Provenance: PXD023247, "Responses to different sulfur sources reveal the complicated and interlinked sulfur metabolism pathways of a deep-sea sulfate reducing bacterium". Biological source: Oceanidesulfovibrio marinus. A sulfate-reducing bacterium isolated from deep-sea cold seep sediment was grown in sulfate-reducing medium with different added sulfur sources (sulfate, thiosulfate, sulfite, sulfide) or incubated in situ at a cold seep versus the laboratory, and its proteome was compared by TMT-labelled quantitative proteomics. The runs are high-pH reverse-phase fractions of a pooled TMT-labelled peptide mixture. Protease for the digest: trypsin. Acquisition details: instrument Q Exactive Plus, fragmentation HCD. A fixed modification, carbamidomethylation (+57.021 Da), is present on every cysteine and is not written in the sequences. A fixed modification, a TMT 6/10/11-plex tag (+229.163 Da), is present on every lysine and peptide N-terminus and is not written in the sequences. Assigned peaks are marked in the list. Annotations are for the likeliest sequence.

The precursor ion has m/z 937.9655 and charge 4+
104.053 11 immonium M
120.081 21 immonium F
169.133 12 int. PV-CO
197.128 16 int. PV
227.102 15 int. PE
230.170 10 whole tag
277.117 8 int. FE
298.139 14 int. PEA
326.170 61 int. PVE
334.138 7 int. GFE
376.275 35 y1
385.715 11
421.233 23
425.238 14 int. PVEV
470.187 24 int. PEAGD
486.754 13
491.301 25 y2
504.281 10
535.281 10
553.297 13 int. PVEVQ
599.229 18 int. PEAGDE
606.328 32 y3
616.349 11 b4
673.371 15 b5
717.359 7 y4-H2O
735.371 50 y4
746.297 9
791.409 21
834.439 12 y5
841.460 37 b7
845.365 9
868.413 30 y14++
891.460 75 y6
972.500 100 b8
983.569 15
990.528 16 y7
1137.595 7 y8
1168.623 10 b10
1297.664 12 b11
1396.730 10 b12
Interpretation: VDTAGPAMPVEVQGFEGVPEAGDEFVGVEDDK
Estimated confidence: 99%
Other contenders: none
Chemical formula: C159[13C]8H256N36[15N]2O57S
Bond coverage: 16 of 31
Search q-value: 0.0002
Protein's organism: Oceanidesulfovibrio marinus
Precursor neutral mass: 3747.833 Da
Residues the ladder does not order: V1-A4, P6-A7, P9-V10, Q13-V18, P19-E24